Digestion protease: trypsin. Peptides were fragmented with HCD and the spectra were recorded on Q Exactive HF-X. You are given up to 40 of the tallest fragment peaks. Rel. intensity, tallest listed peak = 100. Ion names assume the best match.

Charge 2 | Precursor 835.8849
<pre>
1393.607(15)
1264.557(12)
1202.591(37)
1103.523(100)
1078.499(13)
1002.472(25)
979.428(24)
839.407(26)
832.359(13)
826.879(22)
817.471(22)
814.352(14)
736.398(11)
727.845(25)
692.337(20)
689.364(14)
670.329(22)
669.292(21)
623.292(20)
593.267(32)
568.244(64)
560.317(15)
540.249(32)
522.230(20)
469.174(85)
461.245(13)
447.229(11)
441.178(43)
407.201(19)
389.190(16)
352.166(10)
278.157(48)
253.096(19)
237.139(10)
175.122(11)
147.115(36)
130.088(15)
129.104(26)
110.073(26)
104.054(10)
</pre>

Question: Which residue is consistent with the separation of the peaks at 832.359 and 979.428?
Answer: The interval measures 147.069 and matches phenylalanine (F), residue mass 147.068.

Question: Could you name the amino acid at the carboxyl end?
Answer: Lysine, i.e. K.

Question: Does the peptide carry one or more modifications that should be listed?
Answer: No, none.

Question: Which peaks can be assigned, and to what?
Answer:
1103.523,y9
469.174,b4
568.244,b5
278.157,y2
441.178,a4
1202.591,y10
147.115,y1
540.249,a5
593.267,y5
110.073,immonium H
129.104,y1-H2O
839.407,y7
727.845,y12++
1002.472,y8
979.428,b8
826.879,parent-H2O++
670.329,y11++
669.292,b6
522.230,y4
692.337,y6
407.201,y3
253.096,DH internal
389.190,y3-H2O
1393.607,b12
130.088,y1-NH3
814.352,b7-H2O
1078.499,b9
832.359,b7
1264.557,b11
237.139,HV internal
104.054,immonium M
352.166,DHV internal

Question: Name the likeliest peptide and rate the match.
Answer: TDDHVTYFVADEMK 99%

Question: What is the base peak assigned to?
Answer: The peak at m/z 1103.523 is assigned to y9, which represents the last 9 residues (TYFVADEMK), charge 1+.